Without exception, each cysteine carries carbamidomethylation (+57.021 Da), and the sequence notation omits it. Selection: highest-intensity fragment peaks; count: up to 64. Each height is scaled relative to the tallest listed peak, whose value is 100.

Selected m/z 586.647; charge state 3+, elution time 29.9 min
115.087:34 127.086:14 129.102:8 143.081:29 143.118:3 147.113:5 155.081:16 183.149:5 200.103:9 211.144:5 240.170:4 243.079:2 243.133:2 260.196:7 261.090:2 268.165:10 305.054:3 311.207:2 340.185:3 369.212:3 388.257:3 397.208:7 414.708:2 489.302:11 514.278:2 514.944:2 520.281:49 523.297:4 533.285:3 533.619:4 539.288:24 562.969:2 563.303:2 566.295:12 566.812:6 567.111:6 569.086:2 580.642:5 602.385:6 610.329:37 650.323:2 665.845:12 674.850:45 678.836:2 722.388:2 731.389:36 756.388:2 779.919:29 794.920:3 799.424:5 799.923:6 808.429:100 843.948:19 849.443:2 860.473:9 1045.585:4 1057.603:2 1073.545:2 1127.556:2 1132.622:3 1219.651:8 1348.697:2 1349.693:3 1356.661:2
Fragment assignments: 147.113 is y1, 260.196 is y2, 388.257 is y3, 489.302 is y4, 602.385 is y5, 860.473 is y7, 1045.585 is y9, 523.297 is y9 2+, 1132.622 is y10, 566.812 is y10 2+, 1219.651 is y11, 610.329 is y11 2+, 1348.697 is y12, 674.850 is y12 2+, 731.389 is y13 2+, 779.919 is y14 2+, 520.281 is y14 3+, 808.429 is y15 2+, 539.288 is y15 3+, 843.948 is y16 2+, 562.969 is y16 3+, 143.081 is b2, 200.103 is b3, 129.102 is y1-H2O, 665.845 is y12-H2O 2+, 722.388 is y13-H2O 2+, 799.424 is y15-H2O 2+, 799.923 is y15-NH3 2+, 115.087 is a2, 580.642 is prec-H2O 3+, 127.086 is internal GP-CO, 155.081 is internal GP, 183.149 is internal PL-CO, 211.144 is internal PL, 243.133 is internal LE, 268.165 is internal GPL, 340.185 is internal PLE, 397.208 is internal GPLE, 563.303 is y16 3+ isotope, 1349.693 is y12 isotope
Candidate peptides:
* AAGPLESSGKEEITQLK (0.99)
Modified residues: none
Monoisotopic mass: 1756.9207 Da
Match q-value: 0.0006
Precursor neutral mass: 1756.919 Da
Order not fixed by the main ion series: G9-K10

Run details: Peptides were generated by digestion with trypsin. Which instrument and fragmentation? Orbitrap Fusion Lumos and HCD.